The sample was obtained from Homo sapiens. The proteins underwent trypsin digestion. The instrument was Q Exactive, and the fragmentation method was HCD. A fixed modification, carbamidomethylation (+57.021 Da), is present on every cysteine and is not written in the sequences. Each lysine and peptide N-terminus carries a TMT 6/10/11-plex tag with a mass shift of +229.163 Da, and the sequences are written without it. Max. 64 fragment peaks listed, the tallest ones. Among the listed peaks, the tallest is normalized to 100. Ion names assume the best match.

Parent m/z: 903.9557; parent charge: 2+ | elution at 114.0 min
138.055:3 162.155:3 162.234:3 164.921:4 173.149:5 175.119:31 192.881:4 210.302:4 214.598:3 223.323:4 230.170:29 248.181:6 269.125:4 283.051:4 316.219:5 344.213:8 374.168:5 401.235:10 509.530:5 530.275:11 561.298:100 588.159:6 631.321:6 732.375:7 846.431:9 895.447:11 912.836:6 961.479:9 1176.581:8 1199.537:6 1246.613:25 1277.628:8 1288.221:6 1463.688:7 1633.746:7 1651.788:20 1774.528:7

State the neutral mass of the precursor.
The neutral mass is 1805.897 Da, from (m/z − 1.00728) × 2.

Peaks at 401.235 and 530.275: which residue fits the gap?
The distance between the peaks is 129.040, which fits the residue mass of glutamate (E), 129.043.

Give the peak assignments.
y1 +R (175.119); y5 (561.298); y8 +GLD (846.431); y11 +TTQ (1176.581); y12 +T (1277.628); y14 +GE (1463.688); b1 +N (344.213); b2 +G (401.235); b3 +E (530.275); b4 +T (631.321); b5 +T (732.375); b7 +TQ (961.479); b10 +GLD (1246.613); y3-NH3 (374.168); a1 (316.219); prec-NH3++ (895.447); tag ion (230.170)

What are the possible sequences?
NGETTTQGLDGLSER [very high]

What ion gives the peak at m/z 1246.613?
The peak at m/z 1246.613 is the ion b10, which here means the first 10 residues (NGETTTQGLD), charge 1+.

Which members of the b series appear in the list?
b1, b2, b3, b4, b5, b7 and b10.